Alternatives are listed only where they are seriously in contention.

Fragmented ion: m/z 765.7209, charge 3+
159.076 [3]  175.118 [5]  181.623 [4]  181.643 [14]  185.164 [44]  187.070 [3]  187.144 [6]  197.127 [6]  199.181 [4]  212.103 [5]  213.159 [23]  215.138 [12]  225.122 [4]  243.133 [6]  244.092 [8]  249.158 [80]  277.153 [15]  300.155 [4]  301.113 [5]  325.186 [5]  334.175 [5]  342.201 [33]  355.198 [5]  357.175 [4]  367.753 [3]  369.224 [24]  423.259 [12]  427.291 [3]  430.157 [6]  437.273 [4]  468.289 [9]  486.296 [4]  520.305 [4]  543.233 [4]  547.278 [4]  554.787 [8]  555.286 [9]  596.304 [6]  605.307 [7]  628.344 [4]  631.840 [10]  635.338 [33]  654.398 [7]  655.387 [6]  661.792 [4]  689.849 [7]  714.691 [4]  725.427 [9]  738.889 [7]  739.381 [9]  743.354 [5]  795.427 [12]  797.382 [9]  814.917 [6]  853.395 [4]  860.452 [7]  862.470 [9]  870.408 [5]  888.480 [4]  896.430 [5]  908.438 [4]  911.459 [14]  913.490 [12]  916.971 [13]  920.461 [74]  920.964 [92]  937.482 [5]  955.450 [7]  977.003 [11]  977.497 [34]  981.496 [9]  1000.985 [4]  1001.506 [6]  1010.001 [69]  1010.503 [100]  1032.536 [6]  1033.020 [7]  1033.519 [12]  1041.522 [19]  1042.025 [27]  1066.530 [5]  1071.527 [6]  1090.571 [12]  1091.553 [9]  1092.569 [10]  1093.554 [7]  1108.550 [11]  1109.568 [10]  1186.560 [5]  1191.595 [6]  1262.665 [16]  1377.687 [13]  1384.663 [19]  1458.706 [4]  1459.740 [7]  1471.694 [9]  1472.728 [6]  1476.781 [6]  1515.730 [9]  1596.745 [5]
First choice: YIGENELVDGISVRDPDYLK, 99%
Calculated monoisotopic mass: 2294.1430 Da | Mass error: -0.9 ppm | Explained intensity: 38% | Bonds covered: 11 of 19 | Protein match: MICOS subunit MIC26 (MIC26, P50087) | Measured neutral mass: 2294.141 Da
Assigned peaks: 249.158 = a2; 277.153 = b2; 300.155 = internal-IGE; 301.113 = internal-GEN; 334.175 = b3; 342.201 = internal-ELV; 357.175 = internal-NEL; 423.259 = y3; 430.157 = internal-GENE; 631.840 = y11^2; 635.338 = y5; 738.889 = y13^2; 795.427 = y14^2; 916.971 = y16^2; 981.496 = y17^2; 1000.985 = y18-H2O^2; 1001.506 = y18-NH3^2; 1010.001 = y18^2; 1010.503 = y18^2+i; 1066.530 = y19^2; 1092.569 = y9; 1186.560 = b11-NH3; 1262.665 = y11; 1377.687 = y12; 1459.740 = y13-NH3; 1476.781 = y13

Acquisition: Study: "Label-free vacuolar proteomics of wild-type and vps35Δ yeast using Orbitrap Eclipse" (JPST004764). The material is from Saccharomyces cerevisiae. Sample details: strain: BY4741; material: isolated vacuoles; genotype: vps35 deletion; time: stationary phase. Digestion enzyme: trypsin. Recorded with HCD fragmentation (instrument: Orbitrap Eclipse).